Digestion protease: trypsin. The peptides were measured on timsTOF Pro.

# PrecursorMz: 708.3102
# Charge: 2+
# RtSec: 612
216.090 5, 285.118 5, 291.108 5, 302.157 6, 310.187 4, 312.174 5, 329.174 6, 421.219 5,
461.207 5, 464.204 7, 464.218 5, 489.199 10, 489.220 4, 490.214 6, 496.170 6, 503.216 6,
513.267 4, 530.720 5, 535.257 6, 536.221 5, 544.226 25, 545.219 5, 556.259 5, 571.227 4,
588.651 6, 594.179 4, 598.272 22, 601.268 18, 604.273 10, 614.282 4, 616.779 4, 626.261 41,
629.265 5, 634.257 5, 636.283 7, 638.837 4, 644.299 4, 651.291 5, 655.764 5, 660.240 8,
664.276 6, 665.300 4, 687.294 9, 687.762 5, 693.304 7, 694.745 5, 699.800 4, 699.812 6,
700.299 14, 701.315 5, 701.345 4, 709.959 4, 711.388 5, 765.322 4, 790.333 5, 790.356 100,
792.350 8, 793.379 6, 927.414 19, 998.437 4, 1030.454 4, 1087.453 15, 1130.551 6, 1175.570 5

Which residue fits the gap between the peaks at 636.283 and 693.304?
The gap is 57.021, which matches glycine (G), residue mass 57.021.

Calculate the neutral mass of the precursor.
The expression (m/z − 1.00728) × 2 evaluates to 1414.606 Da.

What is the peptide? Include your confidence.
  SGAIC(cam)HPGFC(cam)PGR, 0.99

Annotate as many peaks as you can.
329.174 is b4+, 464.204 is b9++, 464.218 is y8++, 489.220 is b5+, 544.226 is b10++, 598.272 is a6+, 626.261 is b6+, 636.283 is y5+, 693.304 is y6+, 699.800 is p-NH3++, 790.356 is y7+, 927.414 is b9+, 1087.453 is b10+

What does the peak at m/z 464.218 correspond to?
The ion y8++ accounts for m/z 464.218: the last 8 residues (HPGFCPGR), charge 2+.

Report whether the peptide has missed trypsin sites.
Count: 0.

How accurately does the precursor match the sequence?
m/z calculated: 708.3190. Resulting error: -12.4 ppm.

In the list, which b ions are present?
b4, b5, b6, b9 and b10.